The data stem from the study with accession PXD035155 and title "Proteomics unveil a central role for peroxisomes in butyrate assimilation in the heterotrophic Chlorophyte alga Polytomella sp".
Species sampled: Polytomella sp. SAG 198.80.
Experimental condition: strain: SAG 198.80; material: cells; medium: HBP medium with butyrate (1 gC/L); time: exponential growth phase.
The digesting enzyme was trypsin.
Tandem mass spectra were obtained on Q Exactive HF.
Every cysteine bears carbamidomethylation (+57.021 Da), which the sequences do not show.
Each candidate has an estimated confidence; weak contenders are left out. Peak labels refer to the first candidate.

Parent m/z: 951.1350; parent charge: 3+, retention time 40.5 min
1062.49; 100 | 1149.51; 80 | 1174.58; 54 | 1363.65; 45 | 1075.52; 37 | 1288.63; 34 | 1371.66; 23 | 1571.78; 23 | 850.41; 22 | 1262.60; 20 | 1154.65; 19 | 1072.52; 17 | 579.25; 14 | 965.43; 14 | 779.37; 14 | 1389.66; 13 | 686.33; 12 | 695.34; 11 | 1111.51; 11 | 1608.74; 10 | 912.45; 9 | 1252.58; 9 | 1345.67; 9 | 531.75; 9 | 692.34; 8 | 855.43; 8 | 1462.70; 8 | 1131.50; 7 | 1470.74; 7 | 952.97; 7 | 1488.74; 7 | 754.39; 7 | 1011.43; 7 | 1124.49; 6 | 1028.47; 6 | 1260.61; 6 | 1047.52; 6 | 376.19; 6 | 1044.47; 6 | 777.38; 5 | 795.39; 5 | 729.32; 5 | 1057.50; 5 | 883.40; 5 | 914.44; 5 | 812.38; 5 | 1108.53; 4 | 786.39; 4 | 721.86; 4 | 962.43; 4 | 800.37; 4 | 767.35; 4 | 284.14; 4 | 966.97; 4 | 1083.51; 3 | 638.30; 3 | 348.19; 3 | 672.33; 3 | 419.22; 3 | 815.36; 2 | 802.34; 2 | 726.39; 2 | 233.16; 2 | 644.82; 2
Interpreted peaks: y11 (1062.49) | y12 (1149.51) | b11 (1174.58) | y14 (1363.65) | b10 (1075.52) | b12 (1288.63) | b13-H2O (1371.66) | b15-H2O (1571.78) | y9 (850.41) | y13 (1262.60) | y6 (579.25) | y10 (965.43) | y8 (779.37) | b13 (1389.66) | b13-H2O 2+ (686.33) | b13 2+ (695.34) | b9 (912.45) | y11 2+ (531.75) | y7 (692.34) | b8 (855.43) | y15 (1462.70) | y12-H2O (1131.50) | b14-H2O (1470.74) | b14 (1488.74) | b7 (754.39) | a10 (1047.52) | b3 (376.19) | y11-H2O (1044.47) | b15 2+ (795.39) | b10-H2O (1057.50) | b15-H2O 2+ (786.39) | y4 (348.19) | y5 (419.22) | a2 (233.16) | b12 2+ (644.82)
ID: LFDLAGHTGYVNTVTISPDASLCASGGK
Chance of being right: 0.99
PTMs: only the fixed ones; Precursor error: -0.9 ppm; Explained intensity: 78%; Backbone bonds with an ion: 19 of 27; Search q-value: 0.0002; Protein match: Guanine nucleotide-binding protein subunit beta-like protein (PPAR00522_LOCUS1000, A0A7S0UK89); Measured neutral mass: 2850.383 Da; Order not shown by the fragments: L1-D3, L4-H7, S25-K28